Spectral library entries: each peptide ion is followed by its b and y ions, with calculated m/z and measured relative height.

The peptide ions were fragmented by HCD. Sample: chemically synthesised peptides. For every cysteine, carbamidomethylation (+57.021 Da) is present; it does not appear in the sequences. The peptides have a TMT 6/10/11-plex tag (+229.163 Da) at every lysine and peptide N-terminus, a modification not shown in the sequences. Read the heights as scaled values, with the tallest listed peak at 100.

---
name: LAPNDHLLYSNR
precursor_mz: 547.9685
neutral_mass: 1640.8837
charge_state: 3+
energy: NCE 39
productMz: [175.119, 289.162, 343.254, 376.194, 414.291, 439.240, 451.746, 495.782, 539.257, 552.324, 614.807, 625.387, 650.326, 652.341, 740.414, 765.425, 877.473, 902.484]
rel: [29, 2, 21, 8, 54, 49, 5, 8, 39, 2, 5, 13, 5, 85, 100, 43, 3, 7]
assignment: ["y1", "y2", "b1", "y3", "b2", "b6^2+", "y7^2+", "b7^2+", "y4", "b8^2+", "y10^2+", "b4", "y11^2+", "y5", "b5", "y6", "b6", "y7"]

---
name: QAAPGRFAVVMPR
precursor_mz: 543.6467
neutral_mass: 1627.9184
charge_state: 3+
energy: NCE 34
productMz: [120.081, 175.119, 272.172, 358.229, 405.743, 429.266, 500.303, 502.281, 564.330, 565.319, 601.349, 613.864, 636.356, 679.384, 727.911, 819.455]
rel: [40, 80, 20, 40, 100, 40, 100, 60, 60, 40, 60, 100, 60, 100, 20, 40]
assignment: ["imm. F", "y1", "y2", "b1", "b6^2+", "b2", "b3", "y4", "b9^2+", "y10^2+", "y5", "b10^2+", "y12^2+", "b11^2+", "b12^2+", "y7"]

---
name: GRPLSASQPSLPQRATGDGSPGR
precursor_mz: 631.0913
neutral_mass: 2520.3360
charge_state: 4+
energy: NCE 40
productMz: [175.119, 222.150, 329.193, 370.734, 406.253, 416.225, 443.293, 449.769, 473.247, 487.244, 513.798, 562.325, 568.995, 588.274, 599.800, 605.841, 645.295, 656.342, 662.383, 683.706, 699.858, 702.713, 731.724, 746.343, 748.384, 774.938, 783.082, 817.380, 855.930, 891.448, 898.531, 934.964, 1026.589, 1040.032, 1210.674]
rel: [40, 9, 14, 6, 9, 6, 6, 17, 100, 3, 74, 14, 3, 3, 40, 69, 14, 6, 31, 40, 23, 9, 11, 14, 91, 3, 11, 26, 14, 6, 9, 6, 17, 11, 6]
assignment: ["y1", "b2^2+", "y3", "b5^2+", "b6^2+", "y4", "b2", "b7^2+", "y5", "y10^2+", "b8^2+", "b9^2+", "b14^3+", "y6", "y12^2+", "b10^2+", "y7", "y13^2+", "b11^2+", "b18^3+", "y14^2+", "b19^3+", "b20^3+", "y8", "y15^2+", "b13^2+", "b22^3+", "y9", "y17^2+", "y18^2+", "b7", "y19^2+", "b8", "y21^2+", "b10"]

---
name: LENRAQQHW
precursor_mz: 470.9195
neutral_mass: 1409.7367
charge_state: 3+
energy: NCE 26
productMz: [205.097, 342.156, 343.254, 371.724, 407.243, 470.231, 472.297, 535.301, 603.831, 669.310, 1069.595]
rel: [19, 9, 3, 3, 1, 17, 15, 72, 100, 2, 4]
assignment: ["y1", "y2", "b1", "b4^2+", "b5^2+", "y7^2+", "b2", "b7^2+", "b8^2+", "y5", "b7"]

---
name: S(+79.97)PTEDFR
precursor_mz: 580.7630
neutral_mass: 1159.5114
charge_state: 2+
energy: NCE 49
productMz: [175.119, 322.187, 397.169, 437.214, 667.305, 764.357]
rel: [45, 100, 6, 3, 2, 3]
assignment: ["y1", "y2", "b1", "y3", "y5", "y6"]

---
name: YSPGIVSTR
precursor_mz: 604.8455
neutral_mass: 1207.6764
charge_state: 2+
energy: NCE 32
productMz: [175.119, 276.167, 363.199, 393.234, 408.732, 462.267, 480.266, 575.351, 632.373, 634.340, 729.425, 747.424, 816.457, 846.492, 933.524, 1034.572]
rel: [100, 14, 14, 95, 2, 16, 98, 4, 9, 63, 82, 96, 84, 53, 26, 23]
assignment: ["y1", "y2", "y3", "b1", "y8^2+", "y4", "b2", "y5", "y6", "b4", "y7", "b5", "y8", "b6", "b7", "b8"]

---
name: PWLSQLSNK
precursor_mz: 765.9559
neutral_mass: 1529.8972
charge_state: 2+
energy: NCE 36
productMz: [376.276, 490.319, 513.302, 577.351, 626.386, 690.435, 713.418, 818.493, 841.477, 905.525, 954.561, 1018.609, 1041.593, 1155.636, 1204.689]
rel: [41, 24, 76, 59, 65, 41, 35, 29, 47, 100, 35, 47, 18, 12, 24]
assignment: ["y1", "y2", "b2", "y3", "b3", "y4", "b4", "y5", "b5", "y6", "b6", "y7", "b7", "b8", "y8"]

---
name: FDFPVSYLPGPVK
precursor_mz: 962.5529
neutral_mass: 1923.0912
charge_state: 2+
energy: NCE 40
productMz: [376.276, 377.239, 420.281, 475.344, 492.266, 572.397, 629.418, 639.334, 726.471, 736.387, 835.455, 839.555, 922.487, 1085.551, 1089.651, 1198.635]
rel: [32, 13, 8, 2, 100, 20, 16, 32, 62, 12, 12, 5, 16, 6, 1, 3]
assignment: ["y1", "b1", "y6^2+", "y2", "b2", "y3", "y4", "b3", "y5", "b4", "b5", "y6", "b6", "b7", "y8", "b8"]